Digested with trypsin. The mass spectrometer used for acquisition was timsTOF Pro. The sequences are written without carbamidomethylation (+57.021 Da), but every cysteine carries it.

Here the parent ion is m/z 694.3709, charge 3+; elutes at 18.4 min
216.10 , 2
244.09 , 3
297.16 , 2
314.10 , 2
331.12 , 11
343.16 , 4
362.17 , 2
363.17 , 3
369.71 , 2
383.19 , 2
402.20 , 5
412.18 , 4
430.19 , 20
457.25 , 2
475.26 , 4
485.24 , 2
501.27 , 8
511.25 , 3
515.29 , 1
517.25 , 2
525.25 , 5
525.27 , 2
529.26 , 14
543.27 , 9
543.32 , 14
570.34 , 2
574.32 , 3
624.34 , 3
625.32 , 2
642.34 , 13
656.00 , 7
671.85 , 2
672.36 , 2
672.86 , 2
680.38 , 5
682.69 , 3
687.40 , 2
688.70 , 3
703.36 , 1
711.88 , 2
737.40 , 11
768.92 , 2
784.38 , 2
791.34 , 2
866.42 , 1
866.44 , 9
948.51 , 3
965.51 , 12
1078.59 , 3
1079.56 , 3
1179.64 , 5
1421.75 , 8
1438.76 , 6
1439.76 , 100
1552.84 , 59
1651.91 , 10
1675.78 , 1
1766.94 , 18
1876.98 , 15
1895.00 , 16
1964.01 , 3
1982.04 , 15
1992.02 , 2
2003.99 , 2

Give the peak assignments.
543.32 [y(5)+], 680.38 [y(6)+], 737.40 [y(7)+], 866.44 [y(8)+], 965.51 [y(9)+], 1078.59 [y(10)+], 1179.64 [y(11)+], 671.85 [y(12)++], 1439.76 [y(13)+], 1552.84 [y(14)+], 1651.91 [y(15)+], 1766.94 [y(16)+], 1895.00 [y(17)+], 1982.04 [y(18)+], 430.19 [b(4)+], 529.26 [b(5)+], 642.34 [b(6)+], 1421.75 [y(13)-H2O+], 711.88 [y(13)-NH3++], 1876.98 [y(17)-H2O+], 1964.01 [y(18)-H2O+], 297.16 [b(3)-H2O+], 412.18 [b(4)-H2O+], 511.25 [b(5)-H2O+], 624.34 [b(6)-H2O+], 625.32 [b(6)-NH3+], 402.20 [a(4)+], 501.27 [a(5)+], 688.70 [precursor-NH3+++], 216.10 [int SQ], 244.09 [int QD], 331.12 [int SQD], 343.16 [int QDV], 362.17 [int PYT], 363.17 [int GHPA], 574.32 [int PYTIV], 703.36 [int PYTIVE]

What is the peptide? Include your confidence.
VSQDVLPYTIVEGHPAVTR (almost certain, 99%)

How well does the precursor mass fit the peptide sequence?
-2.1 ppm, based on a calculated m/z of 694.3724.